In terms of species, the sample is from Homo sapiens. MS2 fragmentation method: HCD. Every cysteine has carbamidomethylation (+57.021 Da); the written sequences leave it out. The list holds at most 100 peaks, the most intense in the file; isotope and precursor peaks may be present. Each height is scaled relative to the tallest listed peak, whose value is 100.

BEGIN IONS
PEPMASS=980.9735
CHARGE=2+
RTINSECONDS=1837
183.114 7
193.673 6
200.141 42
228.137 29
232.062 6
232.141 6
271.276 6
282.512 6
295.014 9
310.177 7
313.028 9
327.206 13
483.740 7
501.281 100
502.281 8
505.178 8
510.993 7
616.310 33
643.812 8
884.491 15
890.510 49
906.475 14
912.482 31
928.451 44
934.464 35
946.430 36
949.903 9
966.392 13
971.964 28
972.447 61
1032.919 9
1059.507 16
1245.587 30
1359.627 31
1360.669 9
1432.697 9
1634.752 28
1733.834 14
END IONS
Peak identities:
232.14: y2 +GR
501.28: y5 +PTA
616.31: y6 +D
946.43: y9 +NTD
1059.51: y10 +L
1245.59: y12 +GE
1359.63: y13 +N
1634.75: y16 +SST
228.14: b2 +QV
327.21: b3 +V
310.18: b3-NH3
200.14: a2
971.96: parent-H2O²⁺
972.45: parent-NH3²⁺
502.28: y5 isotope
ID: QVVSSTNGELNTDDPTAGR
Assignment confidence: confident
Modifications: none | Elemental formula: C78H129N25O34 | Calculated monoisotopic mass: 1959.9134 Da | Precursor mass error: +9.7 ppm | Backbone bonds with an ion: 9 of 18 | Protein match: Casein kinase I isoform gamma-3 (CSNK1G3, Q9Y6M4) | Order not shown by the fragments: Q1-V2, S4-T6, G8-E9, N11-D13, P15-A17, G18-R19